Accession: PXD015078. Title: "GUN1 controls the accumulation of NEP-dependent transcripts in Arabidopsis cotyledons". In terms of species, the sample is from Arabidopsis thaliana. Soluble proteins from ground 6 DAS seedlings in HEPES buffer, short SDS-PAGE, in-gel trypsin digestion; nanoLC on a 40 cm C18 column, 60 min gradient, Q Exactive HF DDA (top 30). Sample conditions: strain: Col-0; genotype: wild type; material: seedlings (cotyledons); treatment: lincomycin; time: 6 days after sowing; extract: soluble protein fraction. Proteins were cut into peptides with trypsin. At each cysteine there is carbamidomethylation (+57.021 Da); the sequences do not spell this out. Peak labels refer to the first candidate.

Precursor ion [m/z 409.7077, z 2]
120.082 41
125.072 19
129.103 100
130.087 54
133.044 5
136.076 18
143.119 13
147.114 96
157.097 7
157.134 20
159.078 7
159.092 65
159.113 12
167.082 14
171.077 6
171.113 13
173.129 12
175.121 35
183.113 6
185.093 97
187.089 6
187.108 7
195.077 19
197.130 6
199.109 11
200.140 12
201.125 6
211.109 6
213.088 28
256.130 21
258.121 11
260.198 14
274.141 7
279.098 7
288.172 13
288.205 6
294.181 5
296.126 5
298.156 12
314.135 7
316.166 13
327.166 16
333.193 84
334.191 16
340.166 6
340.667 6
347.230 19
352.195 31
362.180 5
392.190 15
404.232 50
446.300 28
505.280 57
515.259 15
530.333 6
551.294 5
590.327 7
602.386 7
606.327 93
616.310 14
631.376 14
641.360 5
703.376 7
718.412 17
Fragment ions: 129.103 (y1-H2O), 130.087 (y1-NH3), 147.114 (y1), 159.092 (immonium W), 171.113 (internal PT-CO), 185.093 (a2), 195.077 (b2-H2O), 199.109 (internal PT), 213.088 (b2), 256.130 (internal TTA-H2O), 274.141 (internal TTA), 296.126 (b3-H2O), 314.135 (b3), 316.166 (y2-NH3), 333.193 (y2), 352.195 (y6++), 404.232 (y3), 505.280 (y4), 606.327 (y5), 703.376 (y6)
ID: DPTTAWK 99%
Modified residues: none
Calculated mass: 817.3970 Da
Precursor error: +4.7 ppm
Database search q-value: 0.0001
Order not fixed by the main ion series: none